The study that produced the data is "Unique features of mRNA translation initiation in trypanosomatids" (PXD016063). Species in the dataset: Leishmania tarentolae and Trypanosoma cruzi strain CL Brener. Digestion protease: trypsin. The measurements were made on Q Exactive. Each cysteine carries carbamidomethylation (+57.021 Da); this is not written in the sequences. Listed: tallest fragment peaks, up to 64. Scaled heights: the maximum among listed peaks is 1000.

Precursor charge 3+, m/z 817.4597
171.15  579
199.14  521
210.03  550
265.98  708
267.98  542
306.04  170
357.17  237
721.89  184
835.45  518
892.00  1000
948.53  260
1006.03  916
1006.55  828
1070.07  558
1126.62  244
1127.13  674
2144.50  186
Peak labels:
y14(2+)	835.45
y15(2+) +I	892.00
y16(2+) +I	948.53
y17(2+) +D	1006.03
y18(2+) +Q	1070.07
y19(2+) +I	1126.62
b2 +VV	199.14
a2	171.15
int. IQD	357.17
Best hit: VVIQDIILDDNLVREEVIAQR (confidence 90%)
PTMs: none | Molecular formula: C107H184N30O35 | Theoretical neutral mass: 2449.3540 Da | Precursor mass error: +1.3 ppm | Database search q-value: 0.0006 | From protein: Translation initiation factor, putative (Tc00.1047053511303.60, Q4DSL1) | Residues: 363-383 | Protein's organism: Trypanosoma cruzi | Precursor neutral mass: 2449.357 Da | Residues whose order the peaks leave open: L8-R21